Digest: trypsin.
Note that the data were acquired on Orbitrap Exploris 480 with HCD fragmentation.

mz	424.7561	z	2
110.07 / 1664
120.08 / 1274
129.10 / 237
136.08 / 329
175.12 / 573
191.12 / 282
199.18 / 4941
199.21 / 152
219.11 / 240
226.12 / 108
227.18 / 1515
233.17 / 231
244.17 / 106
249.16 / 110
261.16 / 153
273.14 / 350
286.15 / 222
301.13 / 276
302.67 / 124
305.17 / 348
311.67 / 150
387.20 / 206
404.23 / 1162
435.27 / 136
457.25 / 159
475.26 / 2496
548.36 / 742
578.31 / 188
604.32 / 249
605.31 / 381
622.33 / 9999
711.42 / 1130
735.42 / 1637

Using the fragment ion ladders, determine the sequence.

Precursor m/z 424.7561, charge 2+, neutral mass 847.498 Da.

The y series goes from the C-terminus, and its starting value is water plus a proton (19.018):
y1 175.12: +156.10 = R
y3 404.23: +229.11 = possibly Q + T
y4 475.26: +71.03 = A
y5 622.33: +147.07 = F
y6 735.42: +113.09 = L/I
Taking the last y ion from MH+ leaves 113.08 = L/I

That gives LLFA(229.11 Da)R; these steps do not settle the rest. Each L may be isoleucine.

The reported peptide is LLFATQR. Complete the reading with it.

TQ weighs 229.106, for the gap of 229.11.
Peptide mass: 847.492 Da (calculated).

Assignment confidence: 99%
Explained peaks:
  120.08 imm F
  175.12 y1+
  191.12 FA-CO internal
  199.18 a2+
  219.11 FA internal
  227.18 b2+
  233.17 LF-CO internal
  261.16 LF internal
  286.15 y2-NH3+
  302.67 y5-H2O++
  311.67 y5++
  387.20 y3-NH3+
  404.23 y3+
  457.25 y4-H2O+
  475.26 y4+
  604.32 y5-H2O+
  605.31 y5-NH3+
  622.33 y5+
  735.42 y6+